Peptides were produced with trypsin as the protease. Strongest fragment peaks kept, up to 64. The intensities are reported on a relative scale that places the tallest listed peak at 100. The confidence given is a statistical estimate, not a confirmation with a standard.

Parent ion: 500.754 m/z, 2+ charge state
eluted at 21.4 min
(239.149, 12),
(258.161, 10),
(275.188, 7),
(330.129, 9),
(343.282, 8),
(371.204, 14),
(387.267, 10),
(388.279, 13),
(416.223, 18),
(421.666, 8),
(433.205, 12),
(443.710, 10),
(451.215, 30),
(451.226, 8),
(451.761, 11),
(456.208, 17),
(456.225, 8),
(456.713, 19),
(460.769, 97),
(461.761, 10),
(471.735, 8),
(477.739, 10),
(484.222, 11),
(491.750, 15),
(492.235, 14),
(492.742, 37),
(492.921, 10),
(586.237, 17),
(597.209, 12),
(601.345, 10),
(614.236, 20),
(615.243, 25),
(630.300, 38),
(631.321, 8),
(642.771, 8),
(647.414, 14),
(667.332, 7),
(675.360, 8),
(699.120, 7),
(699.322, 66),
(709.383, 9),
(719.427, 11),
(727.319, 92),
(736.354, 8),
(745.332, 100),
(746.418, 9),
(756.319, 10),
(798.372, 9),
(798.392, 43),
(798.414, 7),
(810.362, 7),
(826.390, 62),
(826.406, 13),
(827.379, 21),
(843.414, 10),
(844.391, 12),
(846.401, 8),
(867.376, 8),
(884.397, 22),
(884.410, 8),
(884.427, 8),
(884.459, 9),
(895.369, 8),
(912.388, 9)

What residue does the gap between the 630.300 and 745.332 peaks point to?
The gap comes to 115.032. The residue that fits is aspartate (D), residue mass 115.027.

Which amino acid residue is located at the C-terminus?
The residue is arginine (R).

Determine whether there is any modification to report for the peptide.
Yes, the peptide bears phosphorylation on Y4.

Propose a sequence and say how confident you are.
VRDY[+79.9663]LVR - almost certain

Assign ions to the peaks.
745.33 = y5, 727.32 = b5, 699.32 = a5, 826.39 = b6, 798.39 = a6, 630.30 = y4, 451.22 = y6²⁺, 884.40 = y6-NH3, 614.24 = b4, 586.24 = a4, 491.75 = precursor-H2O²⁺, 371.20 = b3, 492.24 = precursor-NH3²⁺, 597.21 = b4-NH3, 239.15 = b2-NH3, 451.76 = precursor-H3PO4²⁺, 387.27 = y3

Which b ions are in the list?
b3, b4, b5 and b6.